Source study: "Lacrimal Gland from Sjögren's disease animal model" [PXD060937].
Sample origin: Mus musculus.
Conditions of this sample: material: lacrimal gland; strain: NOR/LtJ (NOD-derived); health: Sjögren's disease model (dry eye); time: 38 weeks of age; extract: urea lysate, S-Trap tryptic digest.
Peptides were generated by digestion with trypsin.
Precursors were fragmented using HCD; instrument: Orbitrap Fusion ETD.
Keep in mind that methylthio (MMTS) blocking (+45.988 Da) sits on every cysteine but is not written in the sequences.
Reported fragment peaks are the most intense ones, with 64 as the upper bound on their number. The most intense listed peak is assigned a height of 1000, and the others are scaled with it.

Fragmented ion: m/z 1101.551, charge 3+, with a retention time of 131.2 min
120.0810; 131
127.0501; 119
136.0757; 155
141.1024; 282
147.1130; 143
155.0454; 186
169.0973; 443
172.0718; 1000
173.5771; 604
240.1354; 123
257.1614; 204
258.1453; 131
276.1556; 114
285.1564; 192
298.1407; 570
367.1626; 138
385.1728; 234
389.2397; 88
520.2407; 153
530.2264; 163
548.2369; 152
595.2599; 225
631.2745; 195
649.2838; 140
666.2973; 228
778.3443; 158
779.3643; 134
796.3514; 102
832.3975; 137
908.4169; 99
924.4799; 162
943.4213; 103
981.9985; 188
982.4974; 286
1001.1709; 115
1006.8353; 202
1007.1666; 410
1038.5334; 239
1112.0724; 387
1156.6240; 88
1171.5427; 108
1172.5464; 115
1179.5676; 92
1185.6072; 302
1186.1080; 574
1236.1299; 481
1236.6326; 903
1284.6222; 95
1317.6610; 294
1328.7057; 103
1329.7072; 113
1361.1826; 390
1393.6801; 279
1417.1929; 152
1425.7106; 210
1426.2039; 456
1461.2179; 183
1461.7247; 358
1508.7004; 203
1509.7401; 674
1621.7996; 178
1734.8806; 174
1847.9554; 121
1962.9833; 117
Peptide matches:
#1 GNIPAESYTFFIDILLDTIRDEIAGCIEK	99%
Modifications: only the fixed ones
Formula: C148H232N34O47S2
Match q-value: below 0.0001
Protein: 26S proteasome non-ATPase regulatory subunit 8 (Psmd8, Q9CX56)
Position in protein: 252-280
Taxon: Mus musculus
Neutral mass: 3301.631 Da
Residues the ladder does not order: G1-N2, T18-I19, R20-D21, E22-I23, G25-C26
Annotation:
120.0810; 131 <immonium F>
127.0501; 119 <?>
136.0757; 155 <immonium Y>
141.1024; 282 <int. PA-CO>
147.1130; 143 <y1>
155.0454; 186 <b2-NH3>
169.0973; 443 <int. PA>
172.0718; 1000 <b2>
173.5771; 604 <?>
240.1354; 123 <?>
257.1614; 204 <a3>
258.1453; 131 <y2-H2O>
276.1556; 114 <y2>
285.1564; 192 <b3>
298.1407; 570 <int. PAE>
367.1626; 138 <?>
385.1728; 234 <int. PAES>
389.2397; 88 <y3>
520.2407; 153 <?>
530.2264; 163 <?>
548.2369; 152 <int. PAESY>
595.2599; 225 <y5>
631.2745; 195 <?>
649.2838; 140 <int. PAESYT>
666.2973; 228 <y6>
778.3443; 158 <?>
779.3643; 134 <?>
796.3514; 102 <?>
832.3975; 137 <?>
908.4169; 99 <y8>
924.4799; 162 <y16^2>
943.4213; 103 <?>
981.9985; 188 <y17^2>
982.4974; 286 <y17^2+i>
1001.1709; 115 <?>
1006.8353; 202 <y26^3>
1007.1666; 410 <y26^3+i>
1038.5334; 239 <y18^2>
1112.0724; 387 <y19^2>
1156.6240; 88 <?>
1171.5427; 108 <?>
1172.5464; 115 <?>
1179.5676; 92 <y10>
1185.6072; 302 <y20^2>
1186.1080; 574 <y20^2+i>
1236.1299; 481 <y21^2>
1236.6326; 903 <y21^2+i>
1284.6222; 95 <?>
1317.6610; 294 <y22^2>
1328.7057; 103 <?>
1329.7072; 113 <?>
1361.1826; 390 <y23^2>
1393.6801; 279 <y12>
1417.1929; 152 <y24-NH3^2>
1425.7106; 210 <y24^2>
1426.2039; 456 <y24^2+i>
1461.2179; 183 <y25^2>
1461.7247; 358 <y25^2+i>
1508.7004; 203 <y13>
1509.7401; 674 <y26^2>
1621.7996; 178 <y14>
1734.8806; 174 <y15>
1847.9554; 121 <y16>
1962.9833; 117 <y17>